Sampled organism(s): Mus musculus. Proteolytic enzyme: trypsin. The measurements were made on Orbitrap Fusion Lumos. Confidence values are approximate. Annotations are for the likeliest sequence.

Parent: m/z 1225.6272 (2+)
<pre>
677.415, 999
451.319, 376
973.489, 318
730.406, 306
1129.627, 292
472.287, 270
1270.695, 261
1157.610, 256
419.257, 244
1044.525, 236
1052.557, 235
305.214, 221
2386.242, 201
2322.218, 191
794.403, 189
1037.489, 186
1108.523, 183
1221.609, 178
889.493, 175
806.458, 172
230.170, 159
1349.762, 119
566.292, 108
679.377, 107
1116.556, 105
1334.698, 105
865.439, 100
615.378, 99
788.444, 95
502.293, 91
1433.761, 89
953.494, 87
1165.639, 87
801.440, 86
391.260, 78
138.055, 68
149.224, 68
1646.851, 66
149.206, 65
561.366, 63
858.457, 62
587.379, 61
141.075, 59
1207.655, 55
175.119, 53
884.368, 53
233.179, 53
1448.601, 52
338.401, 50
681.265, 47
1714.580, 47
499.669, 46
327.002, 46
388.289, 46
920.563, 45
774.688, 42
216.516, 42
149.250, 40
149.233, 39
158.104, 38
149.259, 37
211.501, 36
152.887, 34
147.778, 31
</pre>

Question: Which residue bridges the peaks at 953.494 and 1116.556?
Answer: The match is tyrosine (Y): gap 163.062, residue mass 163.063.

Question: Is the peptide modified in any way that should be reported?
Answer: Yes. Modification(s): a TMTpro tag on the N-terminus, oxidation on M2, oxidation on M12 and a TMTpro tag on K16.

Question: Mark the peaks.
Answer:
y1	451.319
y3	677.415
y4	806.458
y5	953.494
y6	1116.556
b1	419.257
b2	566.292
b3	679.377
b4	794.403
b5	865.439
b7	1037.489
b8	1108.523
b9	1221.609
b10	1334.698
y4-H2O	788.444
y5-CH4SO	889.493
y6-CH4SO	1052.557
y7-CH4SO	1165.639
y9-CH4SO	1349.762
b2-CH4SO	502.293
b3-CH4SO	615.378
b4-CH4SO	730.406
b5-CH4SO	801.440
b7-CH4SO	973.489
b8-CH4SO	1044.525
b9-CH4SO	1157.610
b10-CH4SO	1270.695
b11-CH4SO	1433.761
a1	391.260
intact tag	305.214

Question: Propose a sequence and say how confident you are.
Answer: (tmtpro)-NM(ox)IDAGDALIYM(ox)EPEK(tmtpro) (99%)

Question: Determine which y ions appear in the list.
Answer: y1, y3, y4, y5 and y6.

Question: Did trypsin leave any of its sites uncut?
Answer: No missed sites.

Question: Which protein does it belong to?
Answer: Leucine--tRNA ligase, cytoplasmic (Lars1, Q8BMJ2), residues 499 to 514.